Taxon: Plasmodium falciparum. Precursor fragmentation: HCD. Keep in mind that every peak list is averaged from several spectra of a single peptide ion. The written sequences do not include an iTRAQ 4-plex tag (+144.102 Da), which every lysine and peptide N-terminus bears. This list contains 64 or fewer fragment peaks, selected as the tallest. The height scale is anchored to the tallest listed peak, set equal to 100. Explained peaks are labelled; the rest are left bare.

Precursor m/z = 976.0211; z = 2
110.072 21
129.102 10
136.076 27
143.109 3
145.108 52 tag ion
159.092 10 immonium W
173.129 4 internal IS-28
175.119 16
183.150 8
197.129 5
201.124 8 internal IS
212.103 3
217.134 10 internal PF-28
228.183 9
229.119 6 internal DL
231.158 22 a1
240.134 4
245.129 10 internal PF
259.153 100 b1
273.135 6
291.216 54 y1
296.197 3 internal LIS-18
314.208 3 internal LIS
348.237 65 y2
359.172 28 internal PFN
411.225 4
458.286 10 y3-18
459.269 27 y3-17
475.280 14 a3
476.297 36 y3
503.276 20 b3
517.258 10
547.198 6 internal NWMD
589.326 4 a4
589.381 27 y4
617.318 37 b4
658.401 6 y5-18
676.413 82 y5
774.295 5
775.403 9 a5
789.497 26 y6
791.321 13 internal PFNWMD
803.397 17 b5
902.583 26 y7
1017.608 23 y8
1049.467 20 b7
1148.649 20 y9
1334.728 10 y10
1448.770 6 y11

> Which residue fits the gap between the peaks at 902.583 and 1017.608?
Difference 115.025, in line with aspartate (D) (residue mass 115.027).

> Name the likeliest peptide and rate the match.
NPFNWMDLISLQGK - 99%

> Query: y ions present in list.
y1, y2, y3, y4, y5, y6, y7, y8, y9, y10 and y11.